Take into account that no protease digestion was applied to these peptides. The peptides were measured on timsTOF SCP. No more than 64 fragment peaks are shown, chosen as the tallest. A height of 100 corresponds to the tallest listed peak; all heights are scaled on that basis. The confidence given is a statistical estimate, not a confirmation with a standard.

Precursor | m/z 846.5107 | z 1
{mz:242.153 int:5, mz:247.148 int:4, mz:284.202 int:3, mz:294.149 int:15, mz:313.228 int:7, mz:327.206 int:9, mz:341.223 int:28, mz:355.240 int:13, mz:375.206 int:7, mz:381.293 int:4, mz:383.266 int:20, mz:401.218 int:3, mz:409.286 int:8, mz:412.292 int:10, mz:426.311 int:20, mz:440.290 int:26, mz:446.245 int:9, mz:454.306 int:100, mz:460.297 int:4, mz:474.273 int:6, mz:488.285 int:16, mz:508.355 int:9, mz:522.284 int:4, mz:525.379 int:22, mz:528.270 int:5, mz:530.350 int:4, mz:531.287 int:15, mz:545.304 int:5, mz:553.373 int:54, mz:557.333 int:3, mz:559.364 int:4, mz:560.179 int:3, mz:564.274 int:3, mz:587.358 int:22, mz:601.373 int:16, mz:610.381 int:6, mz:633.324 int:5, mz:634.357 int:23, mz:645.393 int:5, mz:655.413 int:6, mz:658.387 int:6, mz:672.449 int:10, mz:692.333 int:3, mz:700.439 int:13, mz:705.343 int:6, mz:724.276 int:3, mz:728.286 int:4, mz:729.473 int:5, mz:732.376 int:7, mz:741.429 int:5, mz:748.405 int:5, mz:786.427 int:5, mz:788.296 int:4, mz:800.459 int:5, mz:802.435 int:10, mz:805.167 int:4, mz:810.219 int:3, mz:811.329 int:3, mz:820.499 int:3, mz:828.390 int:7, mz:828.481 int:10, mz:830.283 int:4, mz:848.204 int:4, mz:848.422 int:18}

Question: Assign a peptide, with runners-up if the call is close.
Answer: VLLGAVGAF
Estimated confidence: 95%
Competing matches: none found

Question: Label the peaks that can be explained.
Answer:
454.306,b5
553.373,b6
341.223,int. LGAV
634.357,y7
525.379,a6
383.266,b4
426.311,a5
294.149,y3
355.240,int. LLGA
375.206,y4-H2O
242.153,int. LGA
284.202,int. LLG